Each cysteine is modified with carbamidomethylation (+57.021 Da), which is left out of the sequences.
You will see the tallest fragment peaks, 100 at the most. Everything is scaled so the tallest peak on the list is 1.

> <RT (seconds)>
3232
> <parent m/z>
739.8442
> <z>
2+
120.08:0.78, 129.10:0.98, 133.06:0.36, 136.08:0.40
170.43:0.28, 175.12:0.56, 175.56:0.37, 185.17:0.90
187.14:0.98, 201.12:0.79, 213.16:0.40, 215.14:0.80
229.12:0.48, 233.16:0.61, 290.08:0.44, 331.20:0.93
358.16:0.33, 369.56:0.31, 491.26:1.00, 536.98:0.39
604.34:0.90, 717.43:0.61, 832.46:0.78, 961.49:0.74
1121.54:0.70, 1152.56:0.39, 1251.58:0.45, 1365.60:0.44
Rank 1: LDECEDLLTSNR[Methyl]
How sure: tentative
Marked peaks: 201.12 = a2 | 229.12 = b2 | 358.16 = b3 | 491.26 = y4 | 604.34 = y5 | 717.43 = y6 | 832.46 = y7 | 961.49 = y8 | 1121.54 = y9 | 1365.60 = y11

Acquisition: The protein sample was treated with trypsin for digestion. Recorded on Q Exactive HF.